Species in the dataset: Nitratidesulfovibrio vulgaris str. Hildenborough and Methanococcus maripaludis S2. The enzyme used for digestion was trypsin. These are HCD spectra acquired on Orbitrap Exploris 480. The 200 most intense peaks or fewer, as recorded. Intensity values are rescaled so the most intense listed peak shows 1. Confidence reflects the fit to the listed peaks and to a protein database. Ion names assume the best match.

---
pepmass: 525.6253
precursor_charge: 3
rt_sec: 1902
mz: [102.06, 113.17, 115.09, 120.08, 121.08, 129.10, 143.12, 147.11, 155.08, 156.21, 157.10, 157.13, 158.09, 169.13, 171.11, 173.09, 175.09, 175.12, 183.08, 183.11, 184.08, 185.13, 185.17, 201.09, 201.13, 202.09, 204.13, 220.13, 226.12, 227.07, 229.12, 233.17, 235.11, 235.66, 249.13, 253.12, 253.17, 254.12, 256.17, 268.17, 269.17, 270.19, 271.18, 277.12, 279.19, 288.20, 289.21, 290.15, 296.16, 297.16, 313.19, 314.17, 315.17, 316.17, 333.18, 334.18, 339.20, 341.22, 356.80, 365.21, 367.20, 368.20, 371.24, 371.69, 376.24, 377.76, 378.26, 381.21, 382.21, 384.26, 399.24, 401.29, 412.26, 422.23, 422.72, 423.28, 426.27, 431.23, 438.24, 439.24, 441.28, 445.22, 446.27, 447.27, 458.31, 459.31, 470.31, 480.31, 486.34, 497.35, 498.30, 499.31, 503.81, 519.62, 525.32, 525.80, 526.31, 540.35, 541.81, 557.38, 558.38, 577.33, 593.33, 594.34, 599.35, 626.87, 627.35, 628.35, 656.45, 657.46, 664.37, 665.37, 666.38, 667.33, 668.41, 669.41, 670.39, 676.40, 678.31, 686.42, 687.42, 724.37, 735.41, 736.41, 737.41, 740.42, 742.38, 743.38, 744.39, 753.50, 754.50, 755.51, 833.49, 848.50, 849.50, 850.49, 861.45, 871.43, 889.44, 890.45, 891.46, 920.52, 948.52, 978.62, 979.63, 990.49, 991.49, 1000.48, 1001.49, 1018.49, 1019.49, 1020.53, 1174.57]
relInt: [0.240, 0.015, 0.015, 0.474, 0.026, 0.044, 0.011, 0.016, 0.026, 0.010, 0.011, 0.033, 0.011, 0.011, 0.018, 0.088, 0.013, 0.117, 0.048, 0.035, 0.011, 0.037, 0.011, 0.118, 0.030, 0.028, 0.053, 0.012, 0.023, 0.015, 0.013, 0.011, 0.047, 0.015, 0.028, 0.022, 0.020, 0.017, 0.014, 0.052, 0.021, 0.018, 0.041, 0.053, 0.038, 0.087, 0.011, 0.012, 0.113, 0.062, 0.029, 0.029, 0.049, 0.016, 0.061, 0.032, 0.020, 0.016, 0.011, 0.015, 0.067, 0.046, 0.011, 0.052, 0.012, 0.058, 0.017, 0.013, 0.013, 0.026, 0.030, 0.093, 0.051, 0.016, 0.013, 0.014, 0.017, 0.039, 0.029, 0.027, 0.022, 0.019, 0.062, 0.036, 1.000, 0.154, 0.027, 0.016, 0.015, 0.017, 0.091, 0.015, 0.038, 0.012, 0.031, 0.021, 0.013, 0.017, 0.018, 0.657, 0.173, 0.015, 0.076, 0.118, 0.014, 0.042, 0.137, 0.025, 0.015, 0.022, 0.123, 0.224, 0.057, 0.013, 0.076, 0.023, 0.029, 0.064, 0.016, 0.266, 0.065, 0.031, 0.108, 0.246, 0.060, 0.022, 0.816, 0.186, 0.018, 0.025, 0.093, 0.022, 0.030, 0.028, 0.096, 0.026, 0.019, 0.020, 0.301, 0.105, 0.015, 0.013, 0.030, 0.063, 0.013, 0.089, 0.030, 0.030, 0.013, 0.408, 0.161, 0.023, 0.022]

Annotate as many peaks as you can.
175.12 is y1 | 288.20 is y2 | 401.29 is y3 | 458.31 is y4 | 557.38 is y5 | 279.19 is y5^2 | 686.42 is y6 | 833.49 is y7 | 948.52 is y8 | 399.24 is b3 | 498.30 is b4 | 627.35 is b5 | 314.17 is b5^2 | 742.38 is b6 | 371.69 is b6^2 | 889.44 is b7 | 445.22 is b7^2 | 1018.49 is b8 | 1174.57 is b10 | 158.09 is y1-NH3 | 271.18 is y2-NH3 | 384.26 is y3-NH3 | 441.28 is y4-NH3 | 540.35 is y5-NH3 | 668.41 is y6-H2O | 253.17 is b2-NH3 | 724.37 is b6-H2O | 871.43 is b7-H2O | 1000.48 is b8-H2O | 371.24 is a3 | 470.31 is a4 | 599.35 is a5 | 861.45 is a7 | 990.49 is a8 | 519.62 is precursor-H2O^3 | 129.10 is internal VG-CO | 143.12 is internal GL-CO | 157.10 is internal VG | 171.11 is internal GL | 201.13 is internal EV-CO | 229.12 is internal EV | 249.13 is internal FE-CO | 277.12 is internal FE | 102.06 is imm(E) | 120.08 is imm(F) | 121.08 is imm(F)+i | 289.21 is y2+i | 459.31 is y4+i | 499.31 is b4+i | 558.38 is y5+i | 628.35 is b5+i | 669.41 is y6-H2O+i | 687.42 is y6+i | 743.38 is b6+i | 744.39 is b6+2i | 890.45 is b7+i | 891.46 is b7+2i | 991.49 is a8+i | 1001.49 is b8-H2O+i | 1019.49 is b8+i

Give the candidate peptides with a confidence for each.
LREVEDFEVGLLR [firm]
Probably mixed in: EALAAFIEGK, charge 2, m/z 524.79; its peaks: 147.11 is y1 | 201.09 is b2 | 204.13 is y2 | 333.18 is y3 | 446.27 is y4 | 593.33 is y5 | 664.37 is y6 | 735.41 is y7